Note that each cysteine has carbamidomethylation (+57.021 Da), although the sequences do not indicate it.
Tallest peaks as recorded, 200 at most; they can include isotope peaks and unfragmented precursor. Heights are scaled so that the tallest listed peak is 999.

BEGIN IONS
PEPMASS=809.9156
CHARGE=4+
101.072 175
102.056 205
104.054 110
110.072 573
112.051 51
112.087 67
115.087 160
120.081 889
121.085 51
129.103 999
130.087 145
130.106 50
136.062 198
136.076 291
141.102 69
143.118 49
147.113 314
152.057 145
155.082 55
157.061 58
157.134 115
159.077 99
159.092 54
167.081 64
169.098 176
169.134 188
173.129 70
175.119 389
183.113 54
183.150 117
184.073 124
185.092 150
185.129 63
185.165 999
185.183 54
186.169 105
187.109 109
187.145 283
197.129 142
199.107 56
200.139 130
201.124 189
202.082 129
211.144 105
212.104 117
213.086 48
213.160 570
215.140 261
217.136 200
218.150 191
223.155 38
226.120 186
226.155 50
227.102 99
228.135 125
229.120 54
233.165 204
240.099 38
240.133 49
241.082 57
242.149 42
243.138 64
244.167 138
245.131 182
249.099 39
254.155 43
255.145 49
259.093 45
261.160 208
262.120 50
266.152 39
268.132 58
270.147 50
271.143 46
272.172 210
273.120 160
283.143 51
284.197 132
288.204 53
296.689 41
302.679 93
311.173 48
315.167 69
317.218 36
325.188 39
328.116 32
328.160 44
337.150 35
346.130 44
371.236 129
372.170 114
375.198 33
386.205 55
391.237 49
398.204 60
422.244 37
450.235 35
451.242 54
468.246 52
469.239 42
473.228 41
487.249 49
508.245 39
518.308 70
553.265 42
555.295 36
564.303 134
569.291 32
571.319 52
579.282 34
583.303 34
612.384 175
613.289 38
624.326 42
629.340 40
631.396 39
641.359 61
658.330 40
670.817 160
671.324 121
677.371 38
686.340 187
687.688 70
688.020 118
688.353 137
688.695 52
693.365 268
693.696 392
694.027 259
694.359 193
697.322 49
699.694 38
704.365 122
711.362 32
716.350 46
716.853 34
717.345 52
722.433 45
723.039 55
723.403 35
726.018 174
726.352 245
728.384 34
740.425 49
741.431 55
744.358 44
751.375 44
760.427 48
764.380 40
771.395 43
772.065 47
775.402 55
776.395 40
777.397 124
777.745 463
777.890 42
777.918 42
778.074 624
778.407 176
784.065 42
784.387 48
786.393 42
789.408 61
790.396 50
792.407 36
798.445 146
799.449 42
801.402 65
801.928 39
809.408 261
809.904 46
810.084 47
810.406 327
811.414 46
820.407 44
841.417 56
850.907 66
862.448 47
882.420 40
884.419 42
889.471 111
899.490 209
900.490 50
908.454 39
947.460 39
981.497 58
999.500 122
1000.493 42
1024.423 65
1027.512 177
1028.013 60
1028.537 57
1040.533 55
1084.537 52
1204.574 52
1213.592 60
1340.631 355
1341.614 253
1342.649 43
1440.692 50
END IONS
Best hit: VIASNLTLEESPSTINKVPEDHSASGGWVAK (prob. 0.90)
PTMs: none
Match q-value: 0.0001
Measured neutral mass: 3235.633 Da
Stretches of unproven order: V1-I2, N5-E10, P12-I15, P19-D21, S25-W28
Annotated peaks: Imm-E 102.056, Imm-H 110.072, y1-H2O 129.103, y1-NH3 130.087, y1-H2O 13C 130.106, y1 147.113, Imm-W 159.092, internal SGG-H2O 184.073, a2 185.165, a2 13C 186.169, y2-H2O 200.139, y2-NH3 201.124, internal SGG 202.082, b2 213.160, y2 218.150, internal ASN 273.120, b3 284.197, internal SNL 315.167, y3 317.218, b4 371.236, internal IASN 386.205, b5-NH3 468.246, internal TLEE 473.228, y12-H2O^2+ 613.289, internal PSTINK 641.359, y13^2+ 670.817, y13^2+ 13C 671.324, y7 704.365, y21^3+ 723.039, y8 775.402, y15^2+ 784.387, b22^3+ 792.407, y16^2+ 841.417, y9 862.448, b17^2+ 899.490, y10-H2O 981.497, y10 999.500, y20^2+ 1040.533, y23-NH3^2+ 1204.574, y13 1340.631

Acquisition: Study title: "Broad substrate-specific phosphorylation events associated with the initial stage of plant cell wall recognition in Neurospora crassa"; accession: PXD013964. Species of origin: Neurospora crassa. Proteins were proteolysed with trypsin. Acquisition was done on Q Exactive.